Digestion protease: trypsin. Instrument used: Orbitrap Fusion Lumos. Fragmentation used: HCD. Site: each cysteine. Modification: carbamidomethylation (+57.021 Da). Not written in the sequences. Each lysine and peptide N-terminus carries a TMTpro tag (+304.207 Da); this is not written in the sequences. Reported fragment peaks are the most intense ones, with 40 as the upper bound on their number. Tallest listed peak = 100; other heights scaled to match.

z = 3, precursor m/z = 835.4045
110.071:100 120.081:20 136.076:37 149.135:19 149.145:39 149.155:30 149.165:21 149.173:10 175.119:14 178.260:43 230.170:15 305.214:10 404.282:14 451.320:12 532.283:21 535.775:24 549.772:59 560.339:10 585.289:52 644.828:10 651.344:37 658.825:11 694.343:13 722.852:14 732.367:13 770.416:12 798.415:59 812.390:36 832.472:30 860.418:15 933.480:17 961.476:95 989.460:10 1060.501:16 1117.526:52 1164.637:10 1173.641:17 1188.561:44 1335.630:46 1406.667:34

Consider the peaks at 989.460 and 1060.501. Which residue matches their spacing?
The gap equals 71.041 and corresponds to alanine (A), which has a residue mass of 71.037.

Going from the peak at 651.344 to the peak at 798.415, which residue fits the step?
The distance between the peaks is 147.071, which fits the residue mass of phenylalanine (F), 147.068.

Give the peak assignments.
175.119 y1, 532.283 y5, 732.367 y7, 860.418 y8, 989.460 y9, 1060.501 y10, 1117.526 y11, 1188.561 y12, 1335.630 y13, 1406.667 y14, 404.282 b1, 651.344 b3, 798.415 b4, 961.476 b5, 549.772 b6 2+, 585.289 b7 2+, 658.825 b8 2+, 694.343 b9 2+, 722.852 b10 2+, 770.416 a4, 933.480 a5, 110.071 Imm-H, 120.081 Imm-F, 136.076 Imm-Y, 305.214 intact tag

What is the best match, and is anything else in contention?
VSCFYHAFAGAEQAETAANR, 99%

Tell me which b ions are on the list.
b1, b3, b4, b5, b6, b7, b8, b9 and b10.